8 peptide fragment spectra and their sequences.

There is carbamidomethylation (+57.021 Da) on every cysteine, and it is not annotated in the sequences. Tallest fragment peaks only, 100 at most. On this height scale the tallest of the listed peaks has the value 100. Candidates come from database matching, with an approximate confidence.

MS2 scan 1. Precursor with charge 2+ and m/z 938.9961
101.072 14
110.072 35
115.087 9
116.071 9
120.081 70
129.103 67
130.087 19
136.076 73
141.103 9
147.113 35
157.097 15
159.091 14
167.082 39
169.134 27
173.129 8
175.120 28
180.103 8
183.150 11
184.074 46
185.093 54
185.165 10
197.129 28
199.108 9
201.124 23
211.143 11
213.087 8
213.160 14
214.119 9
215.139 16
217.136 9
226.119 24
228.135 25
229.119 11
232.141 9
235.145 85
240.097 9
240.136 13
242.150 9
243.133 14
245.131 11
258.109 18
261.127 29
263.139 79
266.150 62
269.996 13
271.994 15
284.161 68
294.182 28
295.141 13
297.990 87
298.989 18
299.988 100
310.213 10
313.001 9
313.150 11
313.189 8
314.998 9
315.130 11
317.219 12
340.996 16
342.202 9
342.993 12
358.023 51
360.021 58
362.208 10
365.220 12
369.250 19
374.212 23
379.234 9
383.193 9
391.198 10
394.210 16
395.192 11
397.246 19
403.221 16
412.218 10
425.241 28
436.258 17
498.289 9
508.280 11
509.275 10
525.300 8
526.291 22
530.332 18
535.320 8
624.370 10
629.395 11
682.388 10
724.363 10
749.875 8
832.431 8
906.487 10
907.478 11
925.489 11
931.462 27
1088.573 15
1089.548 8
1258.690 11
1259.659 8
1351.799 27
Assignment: VYVQEGIYDKFVAAFK (prob. 99%)
Mods: none
Molecular formula: C91H133N19O24
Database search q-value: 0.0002
Source protein: Aldehyde dehydrogenase (NCU03415, Q1K5E9)
Observed mass: 1875.978 Da
Fragment matches:
m/z 147.113: y1 +K
m/z 294.182: y2 +F
m/z 365.220: y3 +A
m/z 436.258: y4 +A
m/z 535.320: y5 +V
m/z 682.388: y6 +F
m/z 1088.573: y9 +YDK
m/z 1258.690: y11 +GI
m/z 263.139: b2 +VY
m/z 362.208: b3 +V
m/z 129.103: y1-18
m/z 130.087: y1-17
m/z 749.875: y13-17^2
m/z 245.131: b2-18
m/z 235.145: a2
m/z 242.150: int VAA
m/z 315.130: int QEG
m/z 391.198: int YVQ
m/z 101.072: immonium Q
m/z 120.081: immonium F
m/z 136.076: immonium Y

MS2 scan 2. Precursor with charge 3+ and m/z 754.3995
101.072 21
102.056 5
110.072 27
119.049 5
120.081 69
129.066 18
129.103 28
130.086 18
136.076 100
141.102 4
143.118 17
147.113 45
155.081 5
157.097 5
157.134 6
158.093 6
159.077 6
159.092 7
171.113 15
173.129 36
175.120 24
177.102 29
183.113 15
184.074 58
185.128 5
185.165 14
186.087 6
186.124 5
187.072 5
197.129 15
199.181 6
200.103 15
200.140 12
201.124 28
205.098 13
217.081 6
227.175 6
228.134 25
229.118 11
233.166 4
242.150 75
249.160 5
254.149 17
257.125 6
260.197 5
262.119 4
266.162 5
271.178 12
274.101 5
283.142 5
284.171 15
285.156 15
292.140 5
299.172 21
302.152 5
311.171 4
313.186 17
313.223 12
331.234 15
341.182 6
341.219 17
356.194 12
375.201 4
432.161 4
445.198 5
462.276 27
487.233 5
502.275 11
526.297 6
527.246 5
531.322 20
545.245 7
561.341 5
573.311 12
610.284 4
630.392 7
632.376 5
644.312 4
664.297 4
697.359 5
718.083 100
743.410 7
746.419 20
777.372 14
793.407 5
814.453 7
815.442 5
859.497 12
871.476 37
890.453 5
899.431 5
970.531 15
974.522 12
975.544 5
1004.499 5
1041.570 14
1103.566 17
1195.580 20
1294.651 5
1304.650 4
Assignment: GFYGGNGIVGAQVAVGAGLAFAHK (prob. 90%)
Mods: none
Molecular formula: C104H157N29O28
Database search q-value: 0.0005
Source protein: Pyruvate dehydrogenase E1 component subunit alpha (ace-2, Q7RYJ2)
Observed mass: 2260.177 Da
Fragment matches:
m/z 147.113: y1 +K
m/z 284.171: y2 +H
m/z 502.275: y4 +FA
m/z 573.311: y5 +A
m/z 743.410: y7 +GL
m/z 814.453: y8 +A
m/z 871.476: y9 +G
m/z 970.531: y10 +V
m/z 1041.570: y11 +A
m/z 205.098: b2 +GF
m/z 129.103: y1-18
m/z 130.086: y1-17
m/z 266.162: y2-18
m/z 177.102: a2
m/z 186.087: int GAG
m/z 228.134: int VGA
m/z 242.150: int AGL
m/z 257.125: int GAQ
m/z 285.156: int NGI
m/z 299.172: int AQV
m/z 313.186: int AGLA
m/z 341.219: int IVGA
m/z 356.194: int VGAQ
m/z 101.072: immonium Q
m/z 110.072: immonium H
m/z 120.081: immonium F
m/z 136.076: immonium Y

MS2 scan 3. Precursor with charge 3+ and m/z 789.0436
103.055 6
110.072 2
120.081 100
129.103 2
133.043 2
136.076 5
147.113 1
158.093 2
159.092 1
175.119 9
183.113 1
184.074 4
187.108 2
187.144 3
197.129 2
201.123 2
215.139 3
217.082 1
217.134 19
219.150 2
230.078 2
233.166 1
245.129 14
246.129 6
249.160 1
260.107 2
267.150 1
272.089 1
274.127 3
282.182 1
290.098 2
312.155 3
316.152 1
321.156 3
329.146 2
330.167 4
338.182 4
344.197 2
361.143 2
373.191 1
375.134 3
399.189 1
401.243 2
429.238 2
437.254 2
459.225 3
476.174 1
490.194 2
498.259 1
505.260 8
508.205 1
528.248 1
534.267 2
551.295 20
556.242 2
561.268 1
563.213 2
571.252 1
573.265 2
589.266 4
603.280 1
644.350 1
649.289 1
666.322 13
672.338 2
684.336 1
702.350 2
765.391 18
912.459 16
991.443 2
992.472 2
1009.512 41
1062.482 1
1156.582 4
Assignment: LTDVCISSDAFFPFVDNVYR (prob. 99%)
Mods: only the fixed ones
Molecular formula: C108H157N25O33S
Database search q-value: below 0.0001
Source protein: Bifunctional purine biosynthesis protein (ad-5, Q7SDI1)
Observed mass: 2364.109 Da
Fragment matches:
m/z 175.119: y1 +R
m/z 338.182: y2 +Y
m/z 437.254: y3 +V
m/z 551.295: y4 +N
m/z 666.322: y5 +D
m/z 765.391: y6 +V
m/z 912.459: y7 +F
m/z 1009.512: y8 +P
m/z 505.260: y8^2
m/z 1156.582: y9 +F
m/z 215.139: b2 +LT
m/z 330.167: b3 +D
m/z 429.238: b4 +V
m/z 589.266: b5 +C
m/z 702.350: b6 +I
m/z 991.443: b9 +SSD
m/z 1062.482: b10 +A
m/z 158.093: y1-17
m/z 321.156: y2-17
m/z 534.267: y4-17
m/z 649.289: y5-17
m/z 197.129: b2-18
m/z 312.155: b3-18
m/z 571.252: b5-18
m/z 684.336: b6-18
m/z 187.144: a2
m/z 401.243: a4
m/z 561.268: a5
m/z 183.113: int IS-18
m/z 201.123: int IS
m/z 217.082: int TD
m/z 217.134: int FP-28
m/z 230.078: int DN
m/z 245.129: int FP
m/z 260.107: int VC
m/z 272.089: int SSD-18
m/z 290.098: int SSD
m/z 316.152: int TDV
m/z 329.146: int VDN
m/z 344.197: int PFV
m/z 373.191: int VCI
m/z 375.134: int DVC
m/z 459.225: int PFVD
m/z 573.265: int PFVDN
m/z 672.338: int PFVDNV
m/z 120.081: immonium F
m/z 133.043: immonium C(cam)
m/z 136.076: immonium Y

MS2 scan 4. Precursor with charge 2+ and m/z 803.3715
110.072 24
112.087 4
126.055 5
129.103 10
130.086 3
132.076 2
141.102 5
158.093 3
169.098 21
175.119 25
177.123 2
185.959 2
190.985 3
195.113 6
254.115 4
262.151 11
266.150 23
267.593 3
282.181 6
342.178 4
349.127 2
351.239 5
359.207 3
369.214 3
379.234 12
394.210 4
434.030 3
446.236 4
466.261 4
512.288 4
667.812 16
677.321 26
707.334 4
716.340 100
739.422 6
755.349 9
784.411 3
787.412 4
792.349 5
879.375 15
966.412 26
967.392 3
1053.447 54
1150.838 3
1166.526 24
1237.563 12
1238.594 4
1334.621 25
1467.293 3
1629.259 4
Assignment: SSPPALSSSDSGSSPSR (prob. 99%)
Mods: none
Molecular formula: C63H104N20O29
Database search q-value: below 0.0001
Source protein: ATP-dependent (S)-NAD(P)H-hydrate dehydratase (NCU02513, Q7SHU9)
Observed mass: 1604.728 Da
Fragment matches:
m/z 175.119: y1 +R
m/z 262.151: y2 +S
m/z 359.207: y3 +P
m/z 446.236: y4 +S
m/z 677.321: y7 +SGS
m/z 792.349: y8 +D
m/z 879.375: y9 +S
m/z 966.412: y10 +S
m/z 1053.447: y11 +S
m/z 1166.526: y12 +L
m/z 1237.563: y13 +A
m/z 1334.621: y14 +P
m/z 667.812: y14^2
m/z 716.340: y15^2 +P
m/z 158.093: y1-17
m/z 342.178: y3-17
m/z 707.334: y15-18^2
m/z 254.115: b3-18
m/z 141.102: int PA-28
m/z 169.098: int PA
m/z 195.113: int PP
m/z 266.150: int PPA
m/z 282.181: int PAL
m/z 369.214: int PALS
m/z 379.234: int PPAL
m/z 112.087: immonium R-17

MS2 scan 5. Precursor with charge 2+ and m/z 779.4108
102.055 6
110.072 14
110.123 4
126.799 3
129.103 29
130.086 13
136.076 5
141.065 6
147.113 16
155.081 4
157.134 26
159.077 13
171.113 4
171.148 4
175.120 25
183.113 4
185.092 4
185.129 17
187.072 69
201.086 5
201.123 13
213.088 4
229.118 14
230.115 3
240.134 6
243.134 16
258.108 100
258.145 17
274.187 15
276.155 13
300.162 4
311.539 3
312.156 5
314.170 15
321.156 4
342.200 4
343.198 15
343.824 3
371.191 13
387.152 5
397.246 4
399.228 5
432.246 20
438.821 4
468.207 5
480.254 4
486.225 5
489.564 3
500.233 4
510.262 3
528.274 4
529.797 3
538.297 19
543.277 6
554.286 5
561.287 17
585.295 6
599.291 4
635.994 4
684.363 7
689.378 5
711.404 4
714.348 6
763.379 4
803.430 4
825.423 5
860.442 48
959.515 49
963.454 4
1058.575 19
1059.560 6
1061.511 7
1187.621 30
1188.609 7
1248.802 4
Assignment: GEAIEVVGNKEGVEK (prob. 99%)
Mods: none
Molecular formula: C66H112N18O25
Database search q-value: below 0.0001
Source protein: RNA binding effector protein Scp160 (NCU03897, V5IM50)
Observed mass: 1556.807 Da
Fragment matches:
m/z 147.113: y1 +K
m/z 276.155: y2 +E
m/z 432.246: y4 +GV
m/z 561.287: y5 +E
m/z 689.378: y6 +K
m/z 803.430: y7 +N
m/z 860.442: y8 +G
m/z 959.515: y9 +V
m/z 480.254: y9^2
m/z 1058.575: y10 +V
m/z 529.797: y10^2
m/z 1187.621: y11 +E
m/z 187.072: b2 +GE
m/z 258.108: b3 +A
m/z 371.191: b4 +I
m/z 500.233: b5 +E
m/z 129.103: y1-18
m/z 130.086: y1-17
m/z 258.145: y2-18
m/z 543.277: y5-18
m/z 159.077: a2
m/z 230.115: a3
m/z 343.198: a4
m/z 157.134: int AI-28
m/z 185.129: int AI
m/z 201.086: int EA
m/z 201.123: int EV-28
m/z 229.118: int EV
m/z 243.134: int IE
m/z 314.170: int EAI
m/z 342.200: int IEV
m/z 102.055: immonium E

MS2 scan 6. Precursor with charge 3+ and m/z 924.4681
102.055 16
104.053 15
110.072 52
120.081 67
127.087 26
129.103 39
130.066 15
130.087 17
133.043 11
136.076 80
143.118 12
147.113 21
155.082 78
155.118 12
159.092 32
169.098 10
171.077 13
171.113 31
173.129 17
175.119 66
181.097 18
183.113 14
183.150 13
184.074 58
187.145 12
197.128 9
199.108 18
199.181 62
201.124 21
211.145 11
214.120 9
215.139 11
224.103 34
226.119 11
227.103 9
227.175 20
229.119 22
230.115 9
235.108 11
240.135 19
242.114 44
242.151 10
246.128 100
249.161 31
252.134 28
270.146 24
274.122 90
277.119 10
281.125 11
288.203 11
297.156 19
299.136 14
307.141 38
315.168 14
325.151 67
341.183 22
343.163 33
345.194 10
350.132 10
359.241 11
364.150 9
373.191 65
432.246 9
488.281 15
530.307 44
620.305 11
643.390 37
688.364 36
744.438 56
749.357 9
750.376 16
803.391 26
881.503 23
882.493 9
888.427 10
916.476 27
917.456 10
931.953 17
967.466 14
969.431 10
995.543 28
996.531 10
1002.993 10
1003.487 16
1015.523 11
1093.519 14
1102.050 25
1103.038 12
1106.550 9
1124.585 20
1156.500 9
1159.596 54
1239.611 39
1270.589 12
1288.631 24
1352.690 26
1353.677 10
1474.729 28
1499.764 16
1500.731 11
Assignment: LLPGSTPTAASFEFLDENHTLGNALR (prob. 99%)
Mods: none
Molecular formula: C123H191N33O40
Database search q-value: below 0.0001
Source protein: DNA-directed RNA polymerases I and III subunit RPAC2 (NCU00419, Q7RYP4)
Observed mass: 2770.382 Da
Fragment matches:
m/z 175.119: y1 +R
m/z 288.203: y2 +L
m/z 359.241: y3 +A
m/z 530.307: y5 +GN
m/z 643.390: y6 +L
m/z 744.438: y7 +T
m/z 881.503: y8 +H
m/z 995.543: y9 +N
m/z 1124.585: y10 +E
m/z 1239.611: y11 +D
m/z 620.305: y11^2
m/z 1352.690: y12 +L
m/z 1499.764: y13 +F
m/z 750.376: y13^2
m/z 888.427: y15^2 +FE
m/z 931.953: y16^2 +S
m/z 967.466: y17^2 +A
m/z 1002.993: y18^2 +A
m/z 1102.050: y20^2 +PT
m/z 227.175: b2 +LL
m/z 996.531: b11
m/z 432.246: y8-18^2
m/z 1106.550: y10-18
m/z 1093.519: y20-17^2
m/z 199.181: a2
m/z 224.103: int PGS-18
m/z 230.115: int AAS
m/z 242.114: int PGS
m/z 252.134: int PTA-18
m/z 270.146: int PTA
m/z 341.183: int PTAA
m/z 343.163: int PGST
m/z 364.150: int SFE
m/z 102.055: immonium E
m/z 110.072: immonium H
m/z 120.081: immonium F
m/z 1003.487: y18^2 iso1

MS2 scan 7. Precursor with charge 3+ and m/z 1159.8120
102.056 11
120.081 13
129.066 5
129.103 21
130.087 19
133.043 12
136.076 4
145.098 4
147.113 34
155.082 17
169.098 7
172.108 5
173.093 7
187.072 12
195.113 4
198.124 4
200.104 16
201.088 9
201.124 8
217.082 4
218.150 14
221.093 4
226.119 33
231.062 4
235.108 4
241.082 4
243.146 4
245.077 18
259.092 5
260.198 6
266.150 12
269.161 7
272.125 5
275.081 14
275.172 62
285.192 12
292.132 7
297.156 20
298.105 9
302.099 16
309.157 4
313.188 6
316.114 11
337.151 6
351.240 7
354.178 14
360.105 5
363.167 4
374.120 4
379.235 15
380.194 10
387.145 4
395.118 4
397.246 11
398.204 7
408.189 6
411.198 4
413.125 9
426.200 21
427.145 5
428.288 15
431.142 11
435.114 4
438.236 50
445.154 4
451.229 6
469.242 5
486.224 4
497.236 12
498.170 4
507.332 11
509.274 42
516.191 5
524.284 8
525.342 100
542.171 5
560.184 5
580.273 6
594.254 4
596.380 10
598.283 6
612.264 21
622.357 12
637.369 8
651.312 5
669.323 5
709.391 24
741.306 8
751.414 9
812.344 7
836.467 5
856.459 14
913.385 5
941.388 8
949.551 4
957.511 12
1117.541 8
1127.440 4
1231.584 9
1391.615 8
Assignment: ATPGAAEADEAEADDEEGEDLCNCTFSLAYGAK (prob. 99%)
Mods: only the fixed ones
Molecular formula: C142H213N37O61S2
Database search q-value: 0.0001
Source protein: Elongation factor 3 (NCU07922, Q7S9Z6)
Observed mass: 3476.414 Da
Fragment matches:
m/z 147.113: y1 +K
m/z 218.150: y2 +A
m/z 275.172: y3 +G
m/z 438.236: y4 +Y
m/z 509.274: y5 +A
m/z 622.357: y6 +L
m/z 709.391: y7 +S
m/z 856.459: y8 +F
m/z 957.511: y9 +T
m/z 1117.541: y10 +C
m/z 1231.584: y11 +N
m/z 1391.615: y12 +C
m/z 173.093: b2 +AT
m/z 398.204: b5 +PGA
m/z 469.242: b6 +A
m/z 598.283: b7 +E
m/z 669.323: b8 +A
m/z 913.385: b10 +DE
m/z 129.103: y1-18
m/z 130.087: y1-17
m/z 201.124: y2-17
m/z 155.082: b2-18
m/z 309.157: b4-18
m/z 380.194: b5-18
m/z 451.229: b6-18
m/z 580.273: b7-18
m/z 651.312: b8-18
m/z 145.098: a2
m/z 200.104: int GAA
m/z 226.119: int PGA
m/z 272.125: int AAE
m/z 292.132: int AYG
m/z 297.156: int PGAA
m/z 298.105: int EAD-18
m/z 302.099: int ADD
m/z 316.114: int EAD
m/z 360.105: int DDE
m/z 363.167: int AYGA
m/z 374.120: int DEE
m/z 426.200: int PGAAE
m/z 431.142: int EADD
m/z 435.114: int CNC
m/z 497.236: int PGAAEA
m/z 102.056: immonium E
m/z 120.081: immonium F
m/z 133.043: immonium C(cam)
m/z 136.076: immonium Y

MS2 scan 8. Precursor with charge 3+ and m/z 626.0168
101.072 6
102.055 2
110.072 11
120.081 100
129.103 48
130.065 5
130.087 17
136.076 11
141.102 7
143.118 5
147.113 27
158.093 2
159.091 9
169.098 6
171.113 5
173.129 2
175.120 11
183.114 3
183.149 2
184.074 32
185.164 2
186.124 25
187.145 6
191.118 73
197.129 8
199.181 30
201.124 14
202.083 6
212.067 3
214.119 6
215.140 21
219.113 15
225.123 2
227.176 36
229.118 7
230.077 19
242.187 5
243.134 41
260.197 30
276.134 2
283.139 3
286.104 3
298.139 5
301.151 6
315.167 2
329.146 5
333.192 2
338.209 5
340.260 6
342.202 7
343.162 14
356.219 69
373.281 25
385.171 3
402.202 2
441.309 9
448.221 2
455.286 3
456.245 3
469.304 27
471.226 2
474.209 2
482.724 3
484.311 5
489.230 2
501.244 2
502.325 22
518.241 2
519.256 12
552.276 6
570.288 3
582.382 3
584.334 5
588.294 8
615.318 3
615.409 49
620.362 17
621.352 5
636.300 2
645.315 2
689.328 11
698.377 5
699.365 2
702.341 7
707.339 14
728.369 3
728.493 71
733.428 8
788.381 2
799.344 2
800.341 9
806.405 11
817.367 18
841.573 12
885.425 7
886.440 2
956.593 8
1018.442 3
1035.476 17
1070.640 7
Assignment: AFGKDTSVNDIILEILK (prob. 99%)
Mods: none
Molecular formula: C85H142N20O27
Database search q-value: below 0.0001
Source protein: Ribosome maturation protein SDO1 (NCU00476, Q7RXW9)
Observed mass: 1875.029 Da
Fragment matches:
m/z 147.113: y1 +K
m/z 260.197: y2 +L
m/z 373.281: y3 +I
m/z 187.145: y3^2
m/z 502.325: y4 +E
m/z 615.409: y5 +L
m/z 728.493: y6 +I
m/z 841.573: y7 +I
m/z 1070.640: y9 +ND
m/z 219.113: b2 +AF
m/z 276.134: b3 +G
m/z 519.256: b5 +KD
m/z 707.339: b7 +TS
m/z 806.405: b8 +V
m/z 1035.476: b10 +ND
m/z 518.241: b10^2
m/z 129.103: y1-18
m/z 130.087: y1-17
m/z 242.187: y2-18
m/z 484.311: y4-18
m/z 620.362: y11-17^2
m/z 501.244: b5-18
m/z 689.328: b7-18
m/z 1018.442: b10-17
m/z 191.118: a2
m/z 186.124: int GK
m/z 199.181: int II-28
m/z 201.124: int DI-28
m/z 202.083: int ND-28
m/z 214.119: int VN
m/z 215.140: int LE-28
m/z 225.123: int LE-18
m/z 227.176: int II
m/z 229.118: int DI
m/z 230.077: int ND
m/z 243.134: int LE
m/z 301.151: int GKD
m/z 329.146: int VND
m/z 333.192: int FGK
m/z 338.209: int ILE-18
m/z 340.260: int IIL
m/z 342.202: int DII
m/z 343.162: int NDI
m/z 356.219: int ILE
m/z 402.202: int GKDT
m/z 448.221: int FGKD
m/z 455.286: int DIIL
m/z 456.245: int NDII
m/z 469.304: int IILE
m/z 102.055: immonium E
m/z 120.081: immonium F

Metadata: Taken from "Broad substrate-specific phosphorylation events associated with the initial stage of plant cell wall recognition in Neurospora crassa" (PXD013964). Species of origin: Neurospora crassa. Proteins were proteolysed with trypsin. MS/MS acquired on Q Exactive.